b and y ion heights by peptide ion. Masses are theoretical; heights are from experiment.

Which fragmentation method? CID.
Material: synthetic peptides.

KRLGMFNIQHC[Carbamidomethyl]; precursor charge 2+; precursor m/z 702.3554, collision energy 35
285.20 2 b2
316.11 18 y2
398.29 1 b3
444.17 3 y3
455.31 1 b4
480.78 1 b8++
544.81 3 b9++
557.25 8 y4
560.26 2 y9++
586.35 5 b5
613.33 100 b10++
638.31 18 y10++
671.29 10 y5
733.42 5 b6
818.36 3 y6
847.46 8 b7
949.40 2 y7
960.54 19 b8
1006.42 2 y8
1088.60 47 b9
1119.51 5 y9
1225.66 8 b10
1275.61 2 y10

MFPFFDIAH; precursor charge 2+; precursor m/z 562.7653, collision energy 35
279.12 21 b2
423.71 100 y7++
497.25 3 y8++
523.24 2 b4
602.29 3 y5
749.36 2 y6
846.41 61 y7

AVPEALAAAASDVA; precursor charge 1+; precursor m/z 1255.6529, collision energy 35
652.37 2 b7
723.40 5 b8
794.44 11 b9
865.48 17 b10
952.51 7 b11
1067.54 26 b12
1085.55 8 y12
1166.61 100 b13

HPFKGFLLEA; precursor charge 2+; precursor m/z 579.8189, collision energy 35
219.10 5 y2
235.12 30 b2
332.18 6 y3
382.19 2 b3
414.23 3 b7++
445.27 2 y4
462.76 1 y8++
470.77 29 b8++
510.28 2 b4
511.29 100 y9++
535.30 79 b9++
567.30 2 b5
649.36 2 y6
714.37 4 b6
777.45 6 y7
827.46 11 b7
924.52 35 y8
940.54 13 b8
1021.57 48 y9

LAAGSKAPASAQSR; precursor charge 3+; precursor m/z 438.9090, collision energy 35
185.13 21 b2
256.17 3 b3
274.64 2 y5++
348.71 1 b8++
358.69 2 y7++
384.22 3 b9++
390.21 4 y3
427.74 2 b10++
461.25 2 y4
463.26 2 b11++
501.77 4 y10++
530.28 13 y11++
548.28 4 y5
565.80 100 y12++
599.35 2 b7
601.32 20 y13++
716.37 2 y7
767.44 1 b9